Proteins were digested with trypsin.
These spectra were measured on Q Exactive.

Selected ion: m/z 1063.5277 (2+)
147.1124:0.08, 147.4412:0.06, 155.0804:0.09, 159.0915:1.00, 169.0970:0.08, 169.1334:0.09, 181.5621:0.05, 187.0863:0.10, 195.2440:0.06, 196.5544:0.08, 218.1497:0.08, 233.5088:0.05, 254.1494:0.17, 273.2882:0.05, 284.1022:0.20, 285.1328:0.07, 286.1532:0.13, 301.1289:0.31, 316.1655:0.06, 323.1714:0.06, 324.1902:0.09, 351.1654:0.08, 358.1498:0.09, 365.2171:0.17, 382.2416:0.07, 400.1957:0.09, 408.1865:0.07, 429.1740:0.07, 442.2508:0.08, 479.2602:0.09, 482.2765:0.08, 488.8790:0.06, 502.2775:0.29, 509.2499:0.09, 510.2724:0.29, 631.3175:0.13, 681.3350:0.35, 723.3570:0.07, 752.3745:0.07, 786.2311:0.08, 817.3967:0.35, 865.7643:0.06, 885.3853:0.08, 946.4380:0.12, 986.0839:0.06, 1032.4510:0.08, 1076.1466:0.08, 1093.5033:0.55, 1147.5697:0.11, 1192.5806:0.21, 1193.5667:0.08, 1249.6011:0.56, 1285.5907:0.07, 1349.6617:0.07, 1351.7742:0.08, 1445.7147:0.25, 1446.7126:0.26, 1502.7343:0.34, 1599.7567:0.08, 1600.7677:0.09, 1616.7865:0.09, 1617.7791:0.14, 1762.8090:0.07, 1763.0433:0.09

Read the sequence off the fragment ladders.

A precursor at m/z 1063.5277 with charge 2+ means a neutral mass of 2125.041 Da.

y-ion series, C-terminus onward, starting at 19.018 (water plus a proton):
y1 147.1124: +128.0946 = K
y2 218.1497: +71.0373 = A
y3 365.2171: +147.0674 = F
y4 502.2775: +137.0604 = H
y5 631.3175: +129.0400 = E
y6 817.3967: +186.0792 = W
y7 946.4380: +129.0413 = E
y8 1093.5033: +147.0653 = F
y9 1192.5806: +99.0773 = V
y10 1249.6011: +57.0205 = G
y12 1445.7147: +196.1136 = possibly P + V
y13 1502.7343: +57.0196 = G
y14 1616.7865: +114.0522 = N
Taking the last y ion from MH+ leaves 509.26 = a gap, not read here

b series, N-terminal residue first, counted from a proton (1.007):
b? 324.1902: +323.1829 = a gap, not read here
b? 510.2724: +186.0822 = W
b? 681.3350: +171.0626 = possibly G + N

Together the steps give <gap 323.1829>WNG<gap 196.1136>GVFEWEHFAK, with each open stretch written as its mass.

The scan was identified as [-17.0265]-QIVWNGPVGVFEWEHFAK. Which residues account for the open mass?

Gap 323.1829 -> [-17.0265]-QIV (323.185)
Gap 196.1136 -> PV (196.121)
Peptide mass: 2125.042 Da (calculated).

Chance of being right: 0.99
Explained peaks:
m/z 147.1124: y1 +K
m/z 218.1497: y2 +A
m/z 365.2171: y3 +F
m/z 502.2775: y4 +H
m/z 631.3175: y5 +E
m/z 817.3967: y6 +W
m/z 946.4380: y7 +E
m/z 1093.5033: y8 +F
m/z 1192.5806: y9 +V
m/z 1249.6011: y10 +G
m/z 1445.7147: y12 +PV
m/z 723.3570: y12²⁺
m/z 1502.7343: y13 +G
m/z 1616.7865: y14 +N
m/z 324.1902: b3 +[-17.0265]-QIV
m/z 510.2724: b4 +W
m/z 681.3350: b6 +NG
m/z 1599.7567: y14-NH3
m/z 482.2765: a4
m/z 155.0804: internal GP
m/z 254.1494: internal GPV
m/z 285.1328: internal HF
m/z 286.1532: internal VW
m/z 301.1289: internal WN
m/z 358.1498: internal WNG
m/z 400.1957: internal VWN
m/z 159.0915: imm(W)
m/z 1446.7126: y12 isotope
m/z 1600.7677: y14-NH3 isotope
m/z 1617.7791: y14 isotope